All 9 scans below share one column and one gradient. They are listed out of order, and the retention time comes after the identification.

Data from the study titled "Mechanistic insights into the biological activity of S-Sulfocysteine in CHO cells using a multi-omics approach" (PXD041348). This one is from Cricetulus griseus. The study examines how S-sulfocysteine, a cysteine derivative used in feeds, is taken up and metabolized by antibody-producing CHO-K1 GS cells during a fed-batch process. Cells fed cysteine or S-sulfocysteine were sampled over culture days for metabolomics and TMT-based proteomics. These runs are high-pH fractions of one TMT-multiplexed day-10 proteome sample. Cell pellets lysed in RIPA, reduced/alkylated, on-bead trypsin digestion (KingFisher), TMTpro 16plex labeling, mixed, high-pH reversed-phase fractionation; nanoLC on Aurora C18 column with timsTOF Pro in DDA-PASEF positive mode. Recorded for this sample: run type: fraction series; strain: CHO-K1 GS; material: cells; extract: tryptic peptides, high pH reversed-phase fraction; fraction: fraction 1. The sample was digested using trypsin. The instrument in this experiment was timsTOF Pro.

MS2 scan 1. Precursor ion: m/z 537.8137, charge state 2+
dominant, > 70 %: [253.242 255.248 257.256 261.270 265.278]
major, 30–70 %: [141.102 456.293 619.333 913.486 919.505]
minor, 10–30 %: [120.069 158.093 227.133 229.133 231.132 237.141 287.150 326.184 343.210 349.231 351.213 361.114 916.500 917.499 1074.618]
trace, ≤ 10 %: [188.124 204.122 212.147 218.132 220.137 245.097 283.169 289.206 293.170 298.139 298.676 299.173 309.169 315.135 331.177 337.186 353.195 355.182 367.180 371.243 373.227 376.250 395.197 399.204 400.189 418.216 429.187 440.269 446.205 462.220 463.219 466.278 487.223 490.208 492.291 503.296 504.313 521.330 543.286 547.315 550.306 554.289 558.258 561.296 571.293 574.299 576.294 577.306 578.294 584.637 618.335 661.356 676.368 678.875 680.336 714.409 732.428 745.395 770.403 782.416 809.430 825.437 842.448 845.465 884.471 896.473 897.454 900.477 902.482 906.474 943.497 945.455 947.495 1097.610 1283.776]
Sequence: [TMTpro]-AQDIPAR - good, 85%
Interpreted peaks: y1-NH3 = 158.09, y4-NH3^2+ = 220.14, y2-NH3 = 229.13, y3-NH3 = 326.18, y3 = 343.21, b1 = 376.25, y4 = 456.29, b2 = 504.31, y5-NH3 = 554.29, b3 = 619.33, b4-H2O = 714.41, b4 = 732.43, prec = 1074.62
Eluted at 47.6 min

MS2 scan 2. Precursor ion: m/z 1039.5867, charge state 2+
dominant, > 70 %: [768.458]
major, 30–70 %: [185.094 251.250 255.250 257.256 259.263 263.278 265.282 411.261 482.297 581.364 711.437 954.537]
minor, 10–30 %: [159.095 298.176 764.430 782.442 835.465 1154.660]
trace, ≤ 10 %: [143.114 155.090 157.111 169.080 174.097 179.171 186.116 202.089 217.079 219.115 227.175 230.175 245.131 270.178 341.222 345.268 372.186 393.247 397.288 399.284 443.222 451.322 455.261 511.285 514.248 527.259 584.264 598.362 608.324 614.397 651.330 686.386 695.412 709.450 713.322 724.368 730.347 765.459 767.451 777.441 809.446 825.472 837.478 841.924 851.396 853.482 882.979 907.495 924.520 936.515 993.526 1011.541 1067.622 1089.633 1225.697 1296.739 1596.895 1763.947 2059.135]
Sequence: [Acetyl]-AALLAVNSAASLWGPYK[TMTpro] - firm, 99%
Interpreted peaks: b2 = 185.09, internal-LL = 227.18, a3 = 270.18, b3 = 298.18, internal-AVNS = 372.19, b4-H2O = 393.25, b4 = 411.26, y1 = 451.32, b5 = 482.30, b6 = 581.36, b7 = 695.41, y3 = 711.44, b8-H2O = 764.43, y4 = 768.46, b8 = 782.44, b9-H2O = 835.47, b9 = 853.48, b10-NH3 = 907.50, b10 = 924.52, y5 = 954.54, b11-H2O = 993.53, b11 = 1011.54, y6 = 1067.62, y7 = 1154.66, y8 = 1225.70, y9 = 1296.74, y12 = 1596.90, y14-NH3 = 1763.95
Eluted at 173.9 min

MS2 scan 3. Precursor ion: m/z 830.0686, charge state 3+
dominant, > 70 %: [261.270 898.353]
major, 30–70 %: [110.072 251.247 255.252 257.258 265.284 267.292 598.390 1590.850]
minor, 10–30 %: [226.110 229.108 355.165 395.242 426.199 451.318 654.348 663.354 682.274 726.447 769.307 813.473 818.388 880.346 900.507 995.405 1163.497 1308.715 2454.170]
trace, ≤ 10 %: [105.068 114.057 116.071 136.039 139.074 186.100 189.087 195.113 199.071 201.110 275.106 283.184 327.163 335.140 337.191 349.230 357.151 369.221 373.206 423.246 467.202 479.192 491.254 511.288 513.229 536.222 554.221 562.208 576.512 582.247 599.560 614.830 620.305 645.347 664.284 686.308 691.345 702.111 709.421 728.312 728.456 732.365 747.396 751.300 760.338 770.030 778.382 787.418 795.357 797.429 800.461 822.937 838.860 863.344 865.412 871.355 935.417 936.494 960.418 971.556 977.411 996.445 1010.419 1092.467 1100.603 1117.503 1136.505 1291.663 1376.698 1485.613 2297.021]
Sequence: [Acetyl]-ADTHSQSEPPAPQEASSQFK[TMTpro] - firm, 99%
Interpreted peaks: Imm-H = 110.07, b1 = 114.06, internal-PP = 195.11, internal-APQE = 426.20, y1 = 451.32, internal-PQEAS = 513.23, b5 = 554.22, b11^2+ = 582.25, y2 = 598.39, y8^2+ = 614.83, internal-PPAPQE = 620.31, y9-H2O^2+ = 654.35, y9^2+ = 663.35, b6 = 682.27, y3-NH3 = 709.42, y3 = 726.45, y11^2+ = 747.40, b7-H2O = 751.30, b7 = 769.31, y12-NH3^2+ = 787.42, y4 = 813.47, b8-H2O = 880.35, b8 = 898.35, y5 = 900.51, y6 = 971.56, b9-H2O = 977.41, b9 = 995.41, b19-H2O^2+ = 1010.42, b10 = 1092.47, y7 = 1100.60, b11 = 1163.50, y12 = 1590.85
Eluted at 77.6 min

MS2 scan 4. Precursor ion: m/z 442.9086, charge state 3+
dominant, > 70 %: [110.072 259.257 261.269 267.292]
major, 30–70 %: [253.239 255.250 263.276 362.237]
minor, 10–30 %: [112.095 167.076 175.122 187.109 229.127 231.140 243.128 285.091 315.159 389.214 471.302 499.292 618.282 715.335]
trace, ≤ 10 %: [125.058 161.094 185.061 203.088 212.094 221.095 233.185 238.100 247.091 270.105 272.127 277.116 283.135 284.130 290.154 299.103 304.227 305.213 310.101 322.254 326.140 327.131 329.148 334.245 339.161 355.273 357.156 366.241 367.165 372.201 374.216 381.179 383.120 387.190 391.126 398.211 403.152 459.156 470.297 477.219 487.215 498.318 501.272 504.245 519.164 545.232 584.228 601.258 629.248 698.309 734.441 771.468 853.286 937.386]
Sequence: [TMTpro]-GHIPNDVDR - firm, 99%
Interpreted peaks: Imm-H = 110.07, y1 = 175.12, tag ion = 305.21, internal-PND = 327.13, internal-NDV = 329.15, a1 = 334.25, b1 = 362.24, y3 = 389.21, a2 = 471.30, y4-NH3 = 487.22, b2 = 499.29, y4 = 504.25, y5-NH3 = 601.26, y5 = 618.28, y6-NH3 = 698.31, y6 = 715.34
Eluted at 42.4 min

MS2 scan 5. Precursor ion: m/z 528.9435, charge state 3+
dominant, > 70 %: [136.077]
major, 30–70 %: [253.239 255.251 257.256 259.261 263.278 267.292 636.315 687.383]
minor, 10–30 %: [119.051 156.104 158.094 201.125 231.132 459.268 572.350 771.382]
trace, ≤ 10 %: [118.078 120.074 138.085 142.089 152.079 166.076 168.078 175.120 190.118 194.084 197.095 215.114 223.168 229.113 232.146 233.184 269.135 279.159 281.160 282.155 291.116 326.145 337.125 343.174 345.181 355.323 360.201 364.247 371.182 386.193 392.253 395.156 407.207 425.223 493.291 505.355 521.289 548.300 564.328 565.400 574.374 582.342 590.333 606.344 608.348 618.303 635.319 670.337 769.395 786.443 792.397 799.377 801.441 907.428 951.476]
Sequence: [TMTpro]-SEDYVDIVQGR - firm, 99%
Interpreted peaks: Imm-Y = 136.08, y1-NH3 = 158.09, y1 = 175.12, y2-NH3 = 215.11, y3-NH3 = 343.17, y3 = 360.20, a1 = 364.25, b1 = 392.25, y4 = 459.27, a2 = 493.29, b2 = 521.29, y5 = 572.35, b3-H2O = 618.30, b3 = 636.32, y6 = 687.38, a4 = 771.38, y7 = 786.44, b4 = 799.38
Eluted at 94.4 min

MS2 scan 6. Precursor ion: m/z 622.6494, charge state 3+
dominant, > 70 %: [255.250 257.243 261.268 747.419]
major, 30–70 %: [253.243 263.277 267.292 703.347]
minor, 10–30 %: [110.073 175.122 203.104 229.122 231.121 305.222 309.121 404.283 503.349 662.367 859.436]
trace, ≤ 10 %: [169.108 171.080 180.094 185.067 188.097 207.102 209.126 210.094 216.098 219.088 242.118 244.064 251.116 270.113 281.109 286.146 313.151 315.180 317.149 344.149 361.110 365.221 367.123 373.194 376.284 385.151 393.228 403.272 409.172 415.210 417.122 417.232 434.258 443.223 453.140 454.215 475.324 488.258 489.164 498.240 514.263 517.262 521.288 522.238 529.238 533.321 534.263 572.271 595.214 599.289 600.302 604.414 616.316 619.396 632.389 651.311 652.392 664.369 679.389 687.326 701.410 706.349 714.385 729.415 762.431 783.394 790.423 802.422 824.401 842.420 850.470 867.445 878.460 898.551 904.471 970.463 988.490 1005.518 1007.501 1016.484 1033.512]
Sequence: [TMTpro]-VVEDMEGVSQANQR - firm, 99%
Interpreted peaks: y1 = 175.12, y2-NH3 = 286.15, a1 = 376.28, b1 = 404.28, y4 = 488.26, b2 = 503.35, y5-NH3 = 599.29, y5 = 616.32, b3 = 632.39, y6 = 703.35, b4-H2O = 729.42, b4 = 747.42, y7 = 802.42, y8-NH3 = 842.42, a5 = 850.47, y8 = 859.44, b5 = 878.46, y9-H2O = 970.46, y9 = 988.49, b6 = 1007.50
Eluted at 88.1 min

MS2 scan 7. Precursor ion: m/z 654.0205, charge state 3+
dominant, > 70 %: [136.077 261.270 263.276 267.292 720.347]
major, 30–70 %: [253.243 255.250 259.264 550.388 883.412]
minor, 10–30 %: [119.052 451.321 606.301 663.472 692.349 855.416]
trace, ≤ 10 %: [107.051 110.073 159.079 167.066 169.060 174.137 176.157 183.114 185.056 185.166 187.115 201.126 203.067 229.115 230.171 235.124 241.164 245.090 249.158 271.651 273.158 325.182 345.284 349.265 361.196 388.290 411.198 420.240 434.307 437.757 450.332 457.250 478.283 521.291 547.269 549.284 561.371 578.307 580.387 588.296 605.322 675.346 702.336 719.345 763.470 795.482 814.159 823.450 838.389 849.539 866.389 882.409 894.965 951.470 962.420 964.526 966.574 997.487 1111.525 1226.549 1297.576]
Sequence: [TMTpro]-DEGNYLDDALVK[TMTpro] - firm, 99%
Interpreted peaks: Imm-Y = 136.08, b1 = 420.24, y1 = 451.32, a2 = 521.29, b2 = 549.28, y2 = 550.39, a3 = 578.31, b3-H2O = 588.30, b3 = 606.30, y3 = 663.47, a4 = 692.35, b4-H2O = 702.34, b4 = 720.35, y5 = 849.54, a5 = 855.42, b5-NH3 = 866.39, b5 = 883.41, b7 = 1111.53, b8 = 1226.55, b9 = 1297.58
Eluted at 117.7 min

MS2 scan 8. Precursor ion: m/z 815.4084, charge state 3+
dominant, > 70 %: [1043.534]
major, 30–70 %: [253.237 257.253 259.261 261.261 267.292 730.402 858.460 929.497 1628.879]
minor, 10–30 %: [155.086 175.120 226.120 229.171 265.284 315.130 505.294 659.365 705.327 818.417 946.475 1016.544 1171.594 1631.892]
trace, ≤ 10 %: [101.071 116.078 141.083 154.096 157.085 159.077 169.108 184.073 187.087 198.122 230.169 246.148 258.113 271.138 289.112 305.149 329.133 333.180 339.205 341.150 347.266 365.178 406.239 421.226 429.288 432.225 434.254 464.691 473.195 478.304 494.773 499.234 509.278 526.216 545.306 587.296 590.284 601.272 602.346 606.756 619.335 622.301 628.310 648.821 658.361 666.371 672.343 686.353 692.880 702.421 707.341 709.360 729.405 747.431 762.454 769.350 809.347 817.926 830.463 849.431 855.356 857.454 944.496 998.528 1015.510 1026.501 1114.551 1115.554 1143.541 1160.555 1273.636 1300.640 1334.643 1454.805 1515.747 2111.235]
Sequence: [TMTpro]-EAPGAQASQEGAPQLC[Carbamidomethyl]LGEAR - firm, 99%
Interpreted peaks: Imm-Q = 101.07, internal-AS = 159.08, y1 = 175.12, internal-PQ-CO = 198.12, internal-PQ = 226.12, internal-AQA = 271.14, internal-QEG = 315.13, internal-PQL = 339.21, y4 = 432.23, b1 = 434.25, internal-PQLC[Carbamidomethyl] = 499.23, b2 = 505.29, y5 = 545.31, b3 = 602.35, b4 = 659.37, y6 = 705.33, b5 = 730.40, y7 = 818.42, a6 = 830.46, b6 = 858.46, b7 = 929.50, y8 = 946.48, b8-H2O = 998.53, b8 = 1016.54, y9-NH3 = 1026.50, y9 = 1043.53, y10 = 1114.55, y10 13C = 1115.55, y11 = 1171.59, b10 = 1273.64, y12 = 1300.64, y14 = 1515.75
Eluted at 91.5 min

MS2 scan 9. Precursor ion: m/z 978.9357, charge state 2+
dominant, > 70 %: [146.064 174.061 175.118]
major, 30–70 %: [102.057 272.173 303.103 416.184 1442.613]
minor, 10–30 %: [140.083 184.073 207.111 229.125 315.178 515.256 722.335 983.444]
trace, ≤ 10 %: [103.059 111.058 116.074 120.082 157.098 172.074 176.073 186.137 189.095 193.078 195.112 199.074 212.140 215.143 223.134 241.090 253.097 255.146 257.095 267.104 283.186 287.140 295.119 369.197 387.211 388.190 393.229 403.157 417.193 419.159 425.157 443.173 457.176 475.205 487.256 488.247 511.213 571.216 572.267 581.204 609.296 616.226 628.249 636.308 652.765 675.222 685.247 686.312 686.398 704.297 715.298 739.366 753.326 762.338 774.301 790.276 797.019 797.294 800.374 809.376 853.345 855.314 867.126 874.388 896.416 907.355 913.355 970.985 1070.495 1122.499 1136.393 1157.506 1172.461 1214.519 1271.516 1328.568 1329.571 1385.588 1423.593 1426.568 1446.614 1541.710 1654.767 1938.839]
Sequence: [Acetyl]-MELVGGGGGSSSSSSFTDPR - firm, 99%
Interpreted peaks: Imm-F = 120.08, a1 = 146.06, internal-VG = 157.10, b1 = 174.06, y1 = 175.12, y2-NH3 = 255.15, y2 = 272.17, b2 = 303.10, a3 = 388.19, b3 = 416.18, a4 = 487.26, y4 = 488.25, b4 = 515.26, b5 = 572.27, b7 = 686.31, y6 = 722.34, y17-H2O^2+ = 762.34, b9 = 800.37, y7 = 809.38, y8 = 896.42, y9 = 983.44, y10 = 1070.50, y11 = 1157.51, y12 = 1214.52, y14 = 1328.57, y14 13C = 1329.57, y15 = 1385.59, y16 = 1442.61, y17 = 1541.71, y18 = 1654.77
Eluted at 117.2 min